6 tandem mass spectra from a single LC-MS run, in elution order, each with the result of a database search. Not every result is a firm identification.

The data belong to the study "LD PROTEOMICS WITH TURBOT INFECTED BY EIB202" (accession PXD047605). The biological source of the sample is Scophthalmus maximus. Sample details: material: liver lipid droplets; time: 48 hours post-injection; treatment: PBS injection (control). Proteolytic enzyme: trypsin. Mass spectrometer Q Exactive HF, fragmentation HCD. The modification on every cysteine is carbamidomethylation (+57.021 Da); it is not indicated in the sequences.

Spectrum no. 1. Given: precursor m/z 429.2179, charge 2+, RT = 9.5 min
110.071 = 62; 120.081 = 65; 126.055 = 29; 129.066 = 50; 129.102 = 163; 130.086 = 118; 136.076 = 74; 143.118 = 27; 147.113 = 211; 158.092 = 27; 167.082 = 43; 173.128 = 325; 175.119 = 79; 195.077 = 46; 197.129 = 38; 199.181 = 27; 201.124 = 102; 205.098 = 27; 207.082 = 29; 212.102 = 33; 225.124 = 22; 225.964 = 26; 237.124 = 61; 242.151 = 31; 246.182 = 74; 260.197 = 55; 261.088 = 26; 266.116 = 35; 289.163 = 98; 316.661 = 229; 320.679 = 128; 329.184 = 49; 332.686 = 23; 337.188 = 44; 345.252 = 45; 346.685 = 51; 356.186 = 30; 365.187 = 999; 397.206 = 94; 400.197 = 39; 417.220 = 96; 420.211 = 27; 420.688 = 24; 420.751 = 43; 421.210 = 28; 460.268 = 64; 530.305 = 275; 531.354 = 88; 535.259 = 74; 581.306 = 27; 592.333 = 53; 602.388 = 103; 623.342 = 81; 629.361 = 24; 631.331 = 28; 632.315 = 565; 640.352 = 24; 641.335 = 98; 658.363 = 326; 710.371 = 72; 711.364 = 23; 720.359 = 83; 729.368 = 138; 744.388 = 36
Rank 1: GAPPSWSR [0.65]
Identified fragments: 365.187 [y6^2] | 632.315 [y5] | 316.661 [y5^2] | 729.368 [y6] | 175.119 [y1] | 535.259 [y4] | 129.066 [b2] | 356.186 [y6-18^2] | 420.211 [precursor-18^2] | 158.092 [y1-17]

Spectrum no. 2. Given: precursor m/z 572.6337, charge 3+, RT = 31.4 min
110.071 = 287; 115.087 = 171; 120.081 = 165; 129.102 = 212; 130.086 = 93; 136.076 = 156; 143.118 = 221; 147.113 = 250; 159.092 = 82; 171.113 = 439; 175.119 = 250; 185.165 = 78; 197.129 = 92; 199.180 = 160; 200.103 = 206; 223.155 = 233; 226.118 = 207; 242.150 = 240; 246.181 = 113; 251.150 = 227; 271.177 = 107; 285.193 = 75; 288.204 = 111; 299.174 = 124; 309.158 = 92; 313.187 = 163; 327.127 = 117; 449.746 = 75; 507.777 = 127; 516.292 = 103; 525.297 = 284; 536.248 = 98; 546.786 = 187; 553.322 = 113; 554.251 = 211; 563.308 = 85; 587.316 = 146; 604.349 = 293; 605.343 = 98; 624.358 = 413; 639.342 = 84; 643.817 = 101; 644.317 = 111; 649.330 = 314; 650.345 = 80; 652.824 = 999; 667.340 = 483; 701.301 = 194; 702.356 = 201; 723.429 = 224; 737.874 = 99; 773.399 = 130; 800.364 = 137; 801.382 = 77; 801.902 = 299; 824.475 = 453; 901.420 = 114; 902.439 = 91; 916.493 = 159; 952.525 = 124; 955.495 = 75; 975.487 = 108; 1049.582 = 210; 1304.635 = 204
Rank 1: none found
A peptide near this m/z would explain some peaks: HITDSLPQTVAQHLR (3+), giving 175.119 [y1] | 251.150 [b2] | 288.204 [y2] | 553.322 [y4] | 624.358 [y5] | 667.340 [b6] | 723.429 [y6] | 824.475 [y7] | 1049.582 [y9]

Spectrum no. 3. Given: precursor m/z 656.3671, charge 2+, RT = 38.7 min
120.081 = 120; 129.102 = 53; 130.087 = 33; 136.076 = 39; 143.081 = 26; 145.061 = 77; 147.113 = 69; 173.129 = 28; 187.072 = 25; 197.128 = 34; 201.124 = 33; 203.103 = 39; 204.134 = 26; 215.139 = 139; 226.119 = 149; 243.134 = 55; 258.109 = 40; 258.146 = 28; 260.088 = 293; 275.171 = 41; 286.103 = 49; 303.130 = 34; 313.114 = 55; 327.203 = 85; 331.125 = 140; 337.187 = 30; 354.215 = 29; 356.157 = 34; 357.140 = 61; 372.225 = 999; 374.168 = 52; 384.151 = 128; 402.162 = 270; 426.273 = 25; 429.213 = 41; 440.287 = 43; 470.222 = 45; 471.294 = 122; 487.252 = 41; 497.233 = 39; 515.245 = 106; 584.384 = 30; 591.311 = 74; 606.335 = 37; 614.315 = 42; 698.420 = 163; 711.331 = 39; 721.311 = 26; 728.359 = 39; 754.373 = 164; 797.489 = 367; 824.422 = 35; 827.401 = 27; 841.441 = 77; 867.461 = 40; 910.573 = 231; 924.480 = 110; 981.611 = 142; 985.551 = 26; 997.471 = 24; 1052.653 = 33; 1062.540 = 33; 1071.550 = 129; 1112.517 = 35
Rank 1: unknown
A peptide near this m/z would explain some peaks: EIFGLYGQTTGK (2+), giving 147.113 [y1] | 204.134 [y2] | 243.134 [b2] | 591.311 [y6] | 754.373 [y7] | 867.461 [y8] | 924.480 [y9] | 1071.550 [y10]

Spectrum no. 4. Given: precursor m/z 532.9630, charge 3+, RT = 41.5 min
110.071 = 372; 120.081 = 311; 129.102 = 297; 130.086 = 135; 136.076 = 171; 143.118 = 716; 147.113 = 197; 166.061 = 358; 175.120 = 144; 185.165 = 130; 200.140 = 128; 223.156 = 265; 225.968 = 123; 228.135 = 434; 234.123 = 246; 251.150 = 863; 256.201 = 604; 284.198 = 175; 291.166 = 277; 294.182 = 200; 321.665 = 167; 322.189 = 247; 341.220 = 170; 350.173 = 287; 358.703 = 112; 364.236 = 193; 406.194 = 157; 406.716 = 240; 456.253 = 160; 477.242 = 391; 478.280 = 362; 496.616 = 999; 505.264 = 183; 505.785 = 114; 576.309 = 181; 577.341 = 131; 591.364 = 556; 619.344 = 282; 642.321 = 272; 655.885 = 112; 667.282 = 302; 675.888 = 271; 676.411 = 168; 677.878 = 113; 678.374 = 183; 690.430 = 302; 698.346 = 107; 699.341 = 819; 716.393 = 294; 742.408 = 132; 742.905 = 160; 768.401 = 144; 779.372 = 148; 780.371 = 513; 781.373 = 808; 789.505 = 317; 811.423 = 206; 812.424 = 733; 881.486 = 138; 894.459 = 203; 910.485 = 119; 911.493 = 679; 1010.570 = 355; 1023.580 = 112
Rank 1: IEGRPGASLPPLDFK [0.90]
Matched intensity: 14%
Bond coverage: 7 of 14
Identified fragments: 120.081 [imm. F] | 129.102 [y1-18] | 716.393 [y6] | 619.344 [y5] | 294.182 [y2] | 147.113 [y1] | 505.264 [y4-17] | 456.253 [b4] | 768.401 [b8] | 881.486 [b9] | 130.086 [y1-17] | 677.878 [y13^2] | 358.703 [y6^2]

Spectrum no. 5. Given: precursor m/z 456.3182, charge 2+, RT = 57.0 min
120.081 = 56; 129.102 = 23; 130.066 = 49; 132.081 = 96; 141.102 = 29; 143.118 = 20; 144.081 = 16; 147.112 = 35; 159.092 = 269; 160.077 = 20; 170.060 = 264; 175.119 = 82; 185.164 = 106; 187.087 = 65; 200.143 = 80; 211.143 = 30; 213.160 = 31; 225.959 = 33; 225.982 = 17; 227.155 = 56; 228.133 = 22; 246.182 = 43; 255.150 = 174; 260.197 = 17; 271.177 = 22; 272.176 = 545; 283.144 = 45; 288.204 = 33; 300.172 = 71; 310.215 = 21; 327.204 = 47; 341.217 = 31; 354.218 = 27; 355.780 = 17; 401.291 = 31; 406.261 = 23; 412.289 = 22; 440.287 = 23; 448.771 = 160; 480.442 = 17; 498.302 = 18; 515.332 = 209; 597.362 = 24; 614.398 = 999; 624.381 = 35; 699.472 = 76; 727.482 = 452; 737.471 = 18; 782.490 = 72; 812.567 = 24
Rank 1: VINLLVLK [0.75]
Identified fragments: 185.164 [a2] | 699.472 [y6] | 327.204 [b3] | 147.112 [y1] | 213.160 [b2] | 812.567 [y7] | 129.102 [y1-18] | 440.287 [b4] | 260.197 [y2]

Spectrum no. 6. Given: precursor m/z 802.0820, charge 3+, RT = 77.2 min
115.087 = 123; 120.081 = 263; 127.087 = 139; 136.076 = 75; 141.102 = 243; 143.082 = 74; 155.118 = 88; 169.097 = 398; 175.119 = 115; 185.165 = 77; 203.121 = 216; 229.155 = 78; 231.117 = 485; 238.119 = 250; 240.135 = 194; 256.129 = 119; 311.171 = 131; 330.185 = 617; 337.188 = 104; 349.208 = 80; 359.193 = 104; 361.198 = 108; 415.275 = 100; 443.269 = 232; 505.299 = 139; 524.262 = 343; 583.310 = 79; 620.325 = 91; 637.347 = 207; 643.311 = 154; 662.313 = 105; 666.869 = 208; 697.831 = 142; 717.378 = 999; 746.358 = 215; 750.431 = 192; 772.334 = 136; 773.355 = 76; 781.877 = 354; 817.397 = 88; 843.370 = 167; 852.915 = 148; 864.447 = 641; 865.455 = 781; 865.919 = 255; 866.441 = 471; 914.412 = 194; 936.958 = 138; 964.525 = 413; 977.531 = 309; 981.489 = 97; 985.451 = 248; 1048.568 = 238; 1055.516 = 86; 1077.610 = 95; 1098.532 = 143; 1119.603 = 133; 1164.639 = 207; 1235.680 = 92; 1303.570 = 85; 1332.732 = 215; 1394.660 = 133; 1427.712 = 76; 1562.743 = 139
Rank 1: unidentified